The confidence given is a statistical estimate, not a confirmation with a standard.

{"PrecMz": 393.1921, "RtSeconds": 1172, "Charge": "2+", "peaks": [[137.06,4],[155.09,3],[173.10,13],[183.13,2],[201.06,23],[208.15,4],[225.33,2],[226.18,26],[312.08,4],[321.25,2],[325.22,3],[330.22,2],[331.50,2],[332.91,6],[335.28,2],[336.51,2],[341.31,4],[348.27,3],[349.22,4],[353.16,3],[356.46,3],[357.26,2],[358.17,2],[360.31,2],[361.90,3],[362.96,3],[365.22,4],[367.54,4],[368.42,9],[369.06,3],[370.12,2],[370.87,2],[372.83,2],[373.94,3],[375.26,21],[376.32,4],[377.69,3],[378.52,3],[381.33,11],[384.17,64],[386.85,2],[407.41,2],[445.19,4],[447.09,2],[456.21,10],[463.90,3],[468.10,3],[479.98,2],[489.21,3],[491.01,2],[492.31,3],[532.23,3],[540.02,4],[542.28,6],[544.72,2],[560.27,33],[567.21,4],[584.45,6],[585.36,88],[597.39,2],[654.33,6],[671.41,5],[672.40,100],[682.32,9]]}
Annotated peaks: 155.09 is y1; 173.10 is a2; 201.06 is b2; 208.15 is y2-H2O; 226.18 is y2; 341.31 is y3; 384.17 is precursor-H2O(2+); 445.19 is b4; 456.21 is y4; 542.28 is b5-H2O; 560.27 is b5; 585.36 is y5; 654.33 is y6-H2O; 672.40 is y6
Interpretation: ISEDDAK[Label:13C(6)15N(2)]
How sure: 99%
Runners-up: none in contention
PTMs: a heavy SILAC label on K7; Calculated mass: 784.3694 Da; Mass error: +0.3 ppm; Matched intensity: 68%; Backbone bonds with an ion: 6 of 6; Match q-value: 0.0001; Protein match: Adenylate kinase (adk, P65201); Position in protein: 72-78; Taxon: Staphylococcus aureus; Observed mass: 784.370 Da; Residues whose order the peaks leave open: none

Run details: Source organism: Staphylococcus aureus subsp. aureus str. Newman. The peptides come from proteins digested with trypsin. How were the ions fragmented? By CID. Fragment masses are of low resolution, good to about 0.5 m/z.